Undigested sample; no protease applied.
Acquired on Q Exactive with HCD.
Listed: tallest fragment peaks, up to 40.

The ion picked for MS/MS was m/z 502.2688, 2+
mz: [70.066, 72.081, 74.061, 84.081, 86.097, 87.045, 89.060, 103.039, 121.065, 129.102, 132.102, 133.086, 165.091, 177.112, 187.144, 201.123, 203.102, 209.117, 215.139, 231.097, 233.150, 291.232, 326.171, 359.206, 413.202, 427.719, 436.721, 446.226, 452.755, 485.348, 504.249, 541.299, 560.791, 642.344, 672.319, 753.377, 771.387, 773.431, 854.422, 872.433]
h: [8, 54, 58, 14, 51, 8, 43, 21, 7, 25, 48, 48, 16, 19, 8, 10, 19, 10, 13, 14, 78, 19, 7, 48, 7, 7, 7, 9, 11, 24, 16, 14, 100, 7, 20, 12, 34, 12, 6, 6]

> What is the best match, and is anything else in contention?
TEKSPEVTL (high, 99%)

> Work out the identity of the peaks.
132.102 is y1, 233.150 is y2, 231.097 is b2, 446.226 is b4, 672.319 is b6, 771.387 is b7, 872.433 is b8, 436.721 is b8^2+, 215.139 is y2-18, 753.377 is b7-18, 854.422 is b8-18, 427.719 is b8-18^2+, 74.061 is a1, 203.102 is a2, 201.123 is int VT, 326.171 is int PEV, 413.202 is int SPEV, 70.066 is immonium P, 72.081 is immonium V, 84.081 is immonium K-17, 86.097 is immonium L/I

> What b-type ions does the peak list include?
b2, b4, b6, b7 and b8.

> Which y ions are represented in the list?
y1 and y2.

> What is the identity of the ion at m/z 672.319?
Assignment for m/z 672.319: b6, i.e. the first 6 residues (TEKSPE), charge 1+.